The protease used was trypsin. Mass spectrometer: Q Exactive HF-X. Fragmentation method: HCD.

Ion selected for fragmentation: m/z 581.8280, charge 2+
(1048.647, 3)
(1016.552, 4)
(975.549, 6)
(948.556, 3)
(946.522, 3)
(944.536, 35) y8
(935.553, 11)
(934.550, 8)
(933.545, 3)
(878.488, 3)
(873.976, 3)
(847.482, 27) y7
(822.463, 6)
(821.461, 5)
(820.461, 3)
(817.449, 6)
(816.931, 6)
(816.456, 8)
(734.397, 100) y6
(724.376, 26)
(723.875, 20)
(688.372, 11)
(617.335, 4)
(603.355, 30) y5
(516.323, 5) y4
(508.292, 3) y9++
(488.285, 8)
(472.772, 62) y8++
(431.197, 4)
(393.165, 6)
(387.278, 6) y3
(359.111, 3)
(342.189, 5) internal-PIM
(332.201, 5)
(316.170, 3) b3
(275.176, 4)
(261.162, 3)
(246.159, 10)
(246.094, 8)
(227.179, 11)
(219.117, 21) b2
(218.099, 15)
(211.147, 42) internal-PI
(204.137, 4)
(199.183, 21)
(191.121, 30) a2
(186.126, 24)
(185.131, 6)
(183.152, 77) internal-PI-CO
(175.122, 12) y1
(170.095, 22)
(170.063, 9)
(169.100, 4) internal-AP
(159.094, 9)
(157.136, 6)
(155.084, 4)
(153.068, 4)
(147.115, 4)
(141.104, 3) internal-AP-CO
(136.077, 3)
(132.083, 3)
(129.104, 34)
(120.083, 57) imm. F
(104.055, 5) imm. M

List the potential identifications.
FAPIMSEVIR, 99%

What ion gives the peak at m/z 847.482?
m/z 847.482 is labelled y7, which refers to the last 7 residues (IMSEVIR), charge 1+.

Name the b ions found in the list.
b2 and b3.

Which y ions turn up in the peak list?
y1, y3, y4, y5, y6, y7, y8 and y9.

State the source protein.
Phosphoribosylformylglycinamidine synthase subunit PurQ (purQ, A0A1D2K011, Brochothrix thermosphacta), residues 65 to 74.